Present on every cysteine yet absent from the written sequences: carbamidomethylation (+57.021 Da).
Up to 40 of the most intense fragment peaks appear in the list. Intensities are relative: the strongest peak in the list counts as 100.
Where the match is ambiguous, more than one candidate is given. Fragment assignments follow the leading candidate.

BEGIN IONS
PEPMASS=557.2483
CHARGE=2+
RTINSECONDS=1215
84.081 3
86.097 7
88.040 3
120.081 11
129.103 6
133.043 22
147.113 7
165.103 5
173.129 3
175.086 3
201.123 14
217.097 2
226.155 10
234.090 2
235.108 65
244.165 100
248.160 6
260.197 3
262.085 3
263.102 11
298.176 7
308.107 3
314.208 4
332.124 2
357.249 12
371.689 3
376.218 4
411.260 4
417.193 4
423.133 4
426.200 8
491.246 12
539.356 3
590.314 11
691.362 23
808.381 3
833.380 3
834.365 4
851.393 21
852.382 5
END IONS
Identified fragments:
y1+ +K: 147.113
y2+ +T: 248.160
y3+ +Q: 376.218
y4+ +D: 491.246
y5+ +V: 590.314
y6+ +T: 691.362
y7+ +C: 851.393
y7++: 426.200
b2+ +DF: 263.102
b3+ +C: 423.133
y1-H2O+: 129.103
y7-H2O+: 833.380
y7-NH3+: 834.365
y7-H2O++: 417.193
a1+: 88.040
a2+: 235.108
internal-TV-CO: 173.129
internal-TV: 201.123
internal-CT-CO: 234.090
internal-CT: 262.085
internal-FC: 308.107
imm K-NH3: 84.081
imm F: 120.081
imm C(cam): 133.043
Best candidate: DFCTVDQTK - high
Monoisotopic mass: 1112.4808 Da | Matched intensity: 59% | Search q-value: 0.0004 | Protein: Vitellogenin (PSYICH_LOCUS4159, A0A9P0GA57) | Taxon: Psylliodes chrysocephalus | Observed mass: 1112.482 Da | Order taken from the database: D1-F2

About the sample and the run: Taxon: Psylliodes chrysocephalus. Experimental condition: material: whole body, adult females (pool of 4). The digesting enzyme was trypsin. Mass spectrometer: Q Exactive. Fragmentation method: HCD.